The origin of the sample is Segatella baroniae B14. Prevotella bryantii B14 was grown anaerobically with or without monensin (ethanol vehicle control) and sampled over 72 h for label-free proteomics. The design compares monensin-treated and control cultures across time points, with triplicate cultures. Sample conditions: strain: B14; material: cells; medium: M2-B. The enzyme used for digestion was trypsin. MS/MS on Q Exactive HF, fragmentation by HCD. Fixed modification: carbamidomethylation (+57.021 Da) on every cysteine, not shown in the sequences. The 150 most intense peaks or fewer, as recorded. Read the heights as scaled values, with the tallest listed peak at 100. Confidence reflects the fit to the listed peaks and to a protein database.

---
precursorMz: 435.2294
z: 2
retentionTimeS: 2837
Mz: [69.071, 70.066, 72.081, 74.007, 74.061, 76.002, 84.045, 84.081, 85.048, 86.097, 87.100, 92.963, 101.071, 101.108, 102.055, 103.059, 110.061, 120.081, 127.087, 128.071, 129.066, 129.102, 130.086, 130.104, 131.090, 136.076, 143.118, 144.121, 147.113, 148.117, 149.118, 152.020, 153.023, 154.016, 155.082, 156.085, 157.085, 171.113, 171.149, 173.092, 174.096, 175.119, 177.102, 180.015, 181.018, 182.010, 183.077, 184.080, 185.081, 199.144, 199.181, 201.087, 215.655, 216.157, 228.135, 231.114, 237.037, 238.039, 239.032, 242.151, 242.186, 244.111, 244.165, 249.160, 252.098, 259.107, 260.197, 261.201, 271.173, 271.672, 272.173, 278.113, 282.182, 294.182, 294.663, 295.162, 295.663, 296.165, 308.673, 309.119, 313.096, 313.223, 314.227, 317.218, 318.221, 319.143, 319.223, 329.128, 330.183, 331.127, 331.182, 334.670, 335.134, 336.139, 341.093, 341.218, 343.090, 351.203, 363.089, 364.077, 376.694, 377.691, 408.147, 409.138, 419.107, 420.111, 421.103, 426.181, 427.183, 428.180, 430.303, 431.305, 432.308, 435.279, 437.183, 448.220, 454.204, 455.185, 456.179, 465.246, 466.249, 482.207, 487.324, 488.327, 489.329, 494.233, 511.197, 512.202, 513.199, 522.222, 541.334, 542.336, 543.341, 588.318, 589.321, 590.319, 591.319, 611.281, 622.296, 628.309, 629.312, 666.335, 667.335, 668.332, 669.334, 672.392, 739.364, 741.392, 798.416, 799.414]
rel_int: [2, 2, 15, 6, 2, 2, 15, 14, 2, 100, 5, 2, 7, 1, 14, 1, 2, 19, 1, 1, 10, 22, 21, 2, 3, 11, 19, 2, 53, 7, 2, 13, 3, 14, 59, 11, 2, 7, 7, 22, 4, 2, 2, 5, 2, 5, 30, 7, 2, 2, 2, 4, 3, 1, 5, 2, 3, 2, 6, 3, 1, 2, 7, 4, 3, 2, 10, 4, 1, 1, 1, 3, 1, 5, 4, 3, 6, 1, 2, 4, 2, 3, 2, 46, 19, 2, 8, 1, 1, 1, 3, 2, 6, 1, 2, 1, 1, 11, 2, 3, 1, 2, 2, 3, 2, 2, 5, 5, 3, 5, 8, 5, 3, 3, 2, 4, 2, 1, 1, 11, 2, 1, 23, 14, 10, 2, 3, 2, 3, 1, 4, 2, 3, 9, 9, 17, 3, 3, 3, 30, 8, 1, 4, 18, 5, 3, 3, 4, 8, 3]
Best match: AGIYNGFK
ID confidence: near certain
Other contenders: -
PTMs: none | Chemical formula: C41H60N10O11 | Theoretical neutral mass: 868.4443 Da | Mass error: -0.1 ppm | Bonds covered: 7 of 7 | From protein: ATP-dependent 6-phosphofructokinase (pfkA, D8DW45) | Residues: 29-36 | Order not shown by the fragments: none
Peak labels: 84.081 imm(K-NH3) | 86.097 imm(L/I) | 87.100 imm(L/I) isotope | 101.071 a2 | 101.108 imm(K) | 120.081 imm(F) | 129.066 b2 | 129.102 y1-H2O | 130.086 y1-NH3 | 130.104 y1-H2O isotope | 131.090 y1-NH3 isotope | 136.076 imm(Y) | 147.113 y1 | 148.117 y1 isotope | 149.118 y1 2nd isotope | 242.151 b3 | 294.182 y2 | 319.143 int(NGF) | 335.134 int(YNG) | 336.139 int(YNG) isotope | 351.203 y3 | 448.220 y4-NH3 | 465.246 y4 | 466.249 y4 isotope | 482.207 int(YNGF) | 611.281 y5-NH3 | 628.309 y5 | 629.312 y5 isotope | 741.392 y6 | 798.416 y7 | 799.414 y7 isotope